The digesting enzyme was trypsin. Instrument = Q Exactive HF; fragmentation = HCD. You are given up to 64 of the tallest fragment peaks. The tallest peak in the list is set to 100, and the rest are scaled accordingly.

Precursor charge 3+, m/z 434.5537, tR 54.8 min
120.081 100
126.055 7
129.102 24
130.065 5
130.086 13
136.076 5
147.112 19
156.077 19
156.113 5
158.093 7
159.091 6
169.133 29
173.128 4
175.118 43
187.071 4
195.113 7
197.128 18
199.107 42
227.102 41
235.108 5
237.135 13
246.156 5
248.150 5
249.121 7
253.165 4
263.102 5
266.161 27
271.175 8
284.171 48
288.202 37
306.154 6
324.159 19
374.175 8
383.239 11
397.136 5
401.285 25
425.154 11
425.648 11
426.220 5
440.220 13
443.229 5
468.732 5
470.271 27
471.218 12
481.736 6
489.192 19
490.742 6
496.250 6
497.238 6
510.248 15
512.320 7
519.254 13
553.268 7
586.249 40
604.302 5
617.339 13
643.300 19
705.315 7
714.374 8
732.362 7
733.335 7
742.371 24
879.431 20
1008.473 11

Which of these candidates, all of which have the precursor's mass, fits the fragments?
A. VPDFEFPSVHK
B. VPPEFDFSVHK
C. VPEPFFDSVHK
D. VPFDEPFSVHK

Option B: VPPEFDFSVHK. The counts of b and y ions that match are 6 for A, 11 for B, 9 for C and 7 for D.

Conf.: near certain, 99%
Assigned peaks:
- y(1) +K, 147.112
- y(2) +H, 284.171
- y(3) +V, 383.239
- y(4) +S, 470.271
- y(5) +F, 617.339
- y(6) +D, 732.362
- y(7) +F, 879.431
- y(7) 2+, 440.220
- y(8) +E, 1008.473
- y(9) 2+ +P, 553.268
- b(2) +VP, 197.128
- y(1)-H2O, 129.102
- y(1)-NH3, 130.086
- y(2)-H2O, 266.161
- a(2), 169.133
- int(PEFD), 489.192
- int(PPEFD), 586.249
- Imm-F, 120.081